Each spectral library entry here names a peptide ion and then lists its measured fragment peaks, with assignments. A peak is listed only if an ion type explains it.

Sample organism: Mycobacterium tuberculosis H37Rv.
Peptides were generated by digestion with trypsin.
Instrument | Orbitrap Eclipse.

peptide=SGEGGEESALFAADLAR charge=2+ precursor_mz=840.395
120.081	56	Imm-F
145.061	16	b2
175.119	90	y1
229.130	17	y2-17
244.094	44	internal-GEG
256.091	17	b3-18
258.109	61	internal-AAD
359.241	79	y3
474.272	26	y4
545.303	20	y5
616.347	53	y6
763.411	100	y7
876.497	81	y8
947.534	45	y9
1034.564	97	y10
1163.608	64	y11
1349.662	19	y13
1406.693	23	y14
Reliability: 99%

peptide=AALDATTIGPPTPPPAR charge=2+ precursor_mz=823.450
115.086	5	a2
143.082	5	b2
175.119	22	y1
300.157	6	internal-ALD
416.739	7	y8(2+)
423.235	6	y4-17
440.261	8	y4
520.285	26	y5-17
537.312	37	y5
626.312	9	b7-18
735.421	7	y7
815.436	8	y8-17
832.470	58	y8
889.490	100	y9
1002.573	25	y10
1103.626	18	y11
1204.666	19	y12
1275.707	9	y13
1390.725	6	y14
Reliability: 99%

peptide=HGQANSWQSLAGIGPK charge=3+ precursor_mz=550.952
110.071	8	Imm-H
129.102	15	y1-18
147.114	6	y1
155.082	6	internal-GP
159.092	77	Imm-W
173.129	10	internal-SL-28
201.124	7	internal-SL
244.166	14	y2
298.132	8	b6(2+)
301.188	36	y3
323.148	6	b3
382.168	6	b7-18(2+)
382.663	8	b7-17(2+)
394.185	10	b4
414.272	7	y4
426.754	8	y9-18(2+)
471.295	29	y5
489.716	8	b9-18(2+)
508.228	29	b5
542.331	46	y6
577.250	29	b6-18
595.261	67	b6
655.417	18	y7
742.451	100	y8
763.332	8	b7-18
781.341	16	b7
852.492	11	y9-18
853.481	32	y9-17
870.507	42	y9
978.420	7	b9-18
Reliability: 99%